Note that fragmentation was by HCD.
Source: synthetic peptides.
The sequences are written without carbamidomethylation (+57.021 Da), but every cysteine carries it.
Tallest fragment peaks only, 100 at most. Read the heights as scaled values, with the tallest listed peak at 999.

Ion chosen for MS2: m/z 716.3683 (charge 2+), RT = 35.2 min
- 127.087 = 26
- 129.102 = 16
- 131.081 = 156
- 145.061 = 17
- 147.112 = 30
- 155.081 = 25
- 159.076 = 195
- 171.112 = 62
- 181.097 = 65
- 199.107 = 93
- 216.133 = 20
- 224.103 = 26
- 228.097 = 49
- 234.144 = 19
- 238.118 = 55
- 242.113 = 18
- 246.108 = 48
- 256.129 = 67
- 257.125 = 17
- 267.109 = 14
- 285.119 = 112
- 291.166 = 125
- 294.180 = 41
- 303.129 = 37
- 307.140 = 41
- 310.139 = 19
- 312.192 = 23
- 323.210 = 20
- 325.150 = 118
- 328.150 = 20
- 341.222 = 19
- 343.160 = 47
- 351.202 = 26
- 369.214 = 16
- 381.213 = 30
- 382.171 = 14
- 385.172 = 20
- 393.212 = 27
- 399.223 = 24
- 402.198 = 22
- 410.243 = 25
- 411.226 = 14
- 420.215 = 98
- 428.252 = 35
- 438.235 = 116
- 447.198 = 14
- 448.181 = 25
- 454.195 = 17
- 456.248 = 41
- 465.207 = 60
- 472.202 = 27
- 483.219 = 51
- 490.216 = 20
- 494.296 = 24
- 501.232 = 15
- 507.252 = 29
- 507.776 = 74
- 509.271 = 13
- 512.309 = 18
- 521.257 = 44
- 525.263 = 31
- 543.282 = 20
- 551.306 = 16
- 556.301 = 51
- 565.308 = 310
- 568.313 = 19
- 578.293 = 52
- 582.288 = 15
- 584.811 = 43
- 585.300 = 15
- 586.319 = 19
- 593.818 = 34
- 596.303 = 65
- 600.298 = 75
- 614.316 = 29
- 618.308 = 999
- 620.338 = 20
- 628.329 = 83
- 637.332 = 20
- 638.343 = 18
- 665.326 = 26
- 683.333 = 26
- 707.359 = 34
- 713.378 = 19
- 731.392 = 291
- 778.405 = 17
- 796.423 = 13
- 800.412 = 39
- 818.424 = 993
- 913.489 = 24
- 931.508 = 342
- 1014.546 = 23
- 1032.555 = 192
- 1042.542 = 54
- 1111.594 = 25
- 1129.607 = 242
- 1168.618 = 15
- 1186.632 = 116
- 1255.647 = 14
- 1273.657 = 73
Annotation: 147.11 y1 +K | 234.14 y2 +S | 291.17 y3 +G | 521.26 y5 +TE | 618.31 y6 +P | 731.39 y7 +L | 818.42 y8 +S | 931.51 y9 +L | 1032.56 y10 +T | 1129.61 y11 +P | 565.31 y11^2 | 1186.63 y12 +G | 593.82 y12^2 | 1273.66 y13 +S | 637.33 y13^2 | 159.08 b2 +SA | 246.11 b3 +S | 303.13 b4 +G | 501.23 b6 +PT | 614.32 b7 +L | 129.10 y1-H2O | 216.13 y2-H2O | 402.20 y4-H2O | 600.30 y6-H2O | 713.38 y7-H2O | 800.41 y8-H2O | 913.49 y9-H2O | 1014.55 y10-H2O | 507.78 y10-H2O^2 | 1111.59 y11-H2O | 556.30 y11-H2O^2 | 1168.62 y12-H2O | 584.81 y12-H2O^2 | 585.30 y12-NH3^2 | 1255.65 y13-H2O | 628.33 y13-H2O^2 | 228.10 b3-H2O | 285.12 b4-H2O | 382.17 b5-H2O | 483.22 b6-H2O | 596.30 b7-H2O | 683.33 b8-H2O | 796.42 b9-H2O | 131.08 a2 | 586.32 a7 | 707.36 precursor-H2O^2 | 127.09 internal GP-CO | 145.06 internal SG | 155.08 internal GP | 171.11 internal PT-CO | 181.10 internal PT-H2O | 199.11 internal PT | 224.10 internal SGP-H2O | 238.12 internal GPT-H2O | 242.11 internal SGP | 256.13 internal GPT | 294.18 internal PTL-H2O | 310.14 internal PTE-H2O | 312.19 internal PTL | 328.15 internal PTE | 343.16 internal SGPT | 369.21 internal GPTL | 385.17 internal PTEG | 399.22 internal PTLS | 472.20 internal PTEGS | 512.31 internal PTLSL
Call: SASGPTLSLPTEGSK, 99%
Matched intensity: 84%
Cleavages seen: 12 of 14
Precursor neutral mass: 1430.722 Da
Residues whose order the peaks leave open: S1-A2, T11-E12